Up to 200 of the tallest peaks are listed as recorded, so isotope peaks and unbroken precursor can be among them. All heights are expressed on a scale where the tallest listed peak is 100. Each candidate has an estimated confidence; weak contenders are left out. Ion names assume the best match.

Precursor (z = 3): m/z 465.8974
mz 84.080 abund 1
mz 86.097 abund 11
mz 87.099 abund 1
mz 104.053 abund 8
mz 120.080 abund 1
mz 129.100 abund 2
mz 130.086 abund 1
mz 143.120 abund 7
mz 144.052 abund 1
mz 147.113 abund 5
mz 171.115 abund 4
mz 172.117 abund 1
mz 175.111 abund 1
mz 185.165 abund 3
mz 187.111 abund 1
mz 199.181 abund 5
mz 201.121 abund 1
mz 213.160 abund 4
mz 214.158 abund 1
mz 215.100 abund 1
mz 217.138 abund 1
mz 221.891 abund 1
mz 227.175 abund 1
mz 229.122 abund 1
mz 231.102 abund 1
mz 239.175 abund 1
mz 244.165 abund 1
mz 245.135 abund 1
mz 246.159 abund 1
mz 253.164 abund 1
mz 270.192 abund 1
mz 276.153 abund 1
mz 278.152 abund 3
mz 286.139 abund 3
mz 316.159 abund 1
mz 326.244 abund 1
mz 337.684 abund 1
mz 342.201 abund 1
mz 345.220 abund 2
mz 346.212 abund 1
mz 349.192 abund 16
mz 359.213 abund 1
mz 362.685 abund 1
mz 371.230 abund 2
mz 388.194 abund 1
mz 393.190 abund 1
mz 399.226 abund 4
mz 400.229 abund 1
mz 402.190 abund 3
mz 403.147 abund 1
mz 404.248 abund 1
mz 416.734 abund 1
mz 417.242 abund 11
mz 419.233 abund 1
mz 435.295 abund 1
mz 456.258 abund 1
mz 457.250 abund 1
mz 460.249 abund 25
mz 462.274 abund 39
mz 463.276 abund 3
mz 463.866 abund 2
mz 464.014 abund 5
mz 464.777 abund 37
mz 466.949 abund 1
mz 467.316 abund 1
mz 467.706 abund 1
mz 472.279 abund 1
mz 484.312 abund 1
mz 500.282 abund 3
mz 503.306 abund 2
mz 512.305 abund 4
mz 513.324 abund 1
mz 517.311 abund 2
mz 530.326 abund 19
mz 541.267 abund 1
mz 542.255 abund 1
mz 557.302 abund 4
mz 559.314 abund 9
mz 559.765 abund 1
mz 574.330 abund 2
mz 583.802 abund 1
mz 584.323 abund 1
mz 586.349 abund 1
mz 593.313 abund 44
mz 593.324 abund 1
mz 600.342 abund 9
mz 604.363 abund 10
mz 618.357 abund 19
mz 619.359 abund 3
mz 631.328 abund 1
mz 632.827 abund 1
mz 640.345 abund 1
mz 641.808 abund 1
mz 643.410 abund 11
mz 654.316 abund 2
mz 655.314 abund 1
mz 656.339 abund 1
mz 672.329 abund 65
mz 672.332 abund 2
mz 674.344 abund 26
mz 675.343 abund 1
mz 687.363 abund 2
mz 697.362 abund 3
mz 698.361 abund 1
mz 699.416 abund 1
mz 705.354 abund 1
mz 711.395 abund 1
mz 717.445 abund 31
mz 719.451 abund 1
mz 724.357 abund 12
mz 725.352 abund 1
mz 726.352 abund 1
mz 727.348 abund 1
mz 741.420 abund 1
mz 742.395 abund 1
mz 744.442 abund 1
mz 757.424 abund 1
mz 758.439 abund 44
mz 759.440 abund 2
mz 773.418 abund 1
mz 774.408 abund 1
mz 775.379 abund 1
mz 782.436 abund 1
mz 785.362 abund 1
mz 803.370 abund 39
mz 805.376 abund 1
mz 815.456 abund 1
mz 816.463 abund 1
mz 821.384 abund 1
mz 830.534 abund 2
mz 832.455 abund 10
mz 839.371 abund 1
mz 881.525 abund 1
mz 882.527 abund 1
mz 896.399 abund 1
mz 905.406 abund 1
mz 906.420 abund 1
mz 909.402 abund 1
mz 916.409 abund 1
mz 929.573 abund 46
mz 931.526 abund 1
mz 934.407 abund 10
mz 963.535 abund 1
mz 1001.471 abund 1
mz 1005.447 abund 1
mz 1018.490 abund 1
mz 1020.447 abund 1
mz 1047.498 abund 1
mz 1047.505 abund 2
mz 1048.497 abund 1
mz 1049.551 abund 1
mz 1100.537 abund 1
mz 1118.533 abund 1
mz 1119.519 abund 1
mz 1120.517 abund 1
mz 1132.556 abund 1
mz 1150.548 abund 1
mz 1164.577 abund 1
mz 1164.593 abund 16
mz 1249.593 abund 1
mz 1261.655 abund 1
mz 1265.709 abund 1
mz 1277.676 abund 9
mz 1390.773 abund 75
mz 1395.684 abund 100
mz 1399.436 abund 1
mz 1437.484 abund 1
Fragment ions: 147.113: y1 +K, 278.152: y2 +M, 349.192: y3 +A, 462.274: y4 +L, 593.313: y5 +M, 724.357: y6 +M, 362.685: y6++, 839.371: y7 +D, 896.399: y8 +G, 641.808: y11++ +RTE, 270.192: b2 +LR, 500.282: b4 +TE, 557.302: b5 +G, 672.332: b6 +D, 803.370: b7 +M, 402.190: b7++, 934.407: b8 +M, 467.706: b8++, 1047.505: b9 +L, 1118.533: b10 +A, 559.765: b10++, 1249.593: b11 +M, 129.100: y1-H2O, 130.086: y1-NH3, 821.384: y7-H2O, 253.164: b2-NH3, 654.316: b6-H2O, 785.362: b7-H2O, 393.190: b7-H2O++, 916.409: b8-H2O, 1100.537: b10-H2O, 775.379: a7, 906.420: a8, 1395.684: precursor, 403.147: internal-TEGD, 84.080: immonium K-NH3, 86.097: immonium L/I, 104.053: immonium M, 87.099: immonium L/I 13C, 463.276: y4 13C, 655.314: b6-H2O 13C
Candidate peptides:
1. LRTEGDMMLAMK, confident
PTMs: none
Monoisotopic mass: 1394.6720 Da
Intensity explained: 36%
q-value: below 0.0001
Probable second peptide in the scan: VLITVSAVK (2+, m/z 465.30): 213.160: b2, 326.244: b3, 404.248: y4, 604.363: y6, 717.445: y7, 830.534: y8

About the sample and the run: In terms of species, the sample is from Pseudomonas fluorescens. Experimental condition: material: cells; medium: BHI broth; time: 24 h growth; extract: whole-cell lysate, tryptic digest. For digestion, trypsin was used. Source instrument: TripleTOF 6600.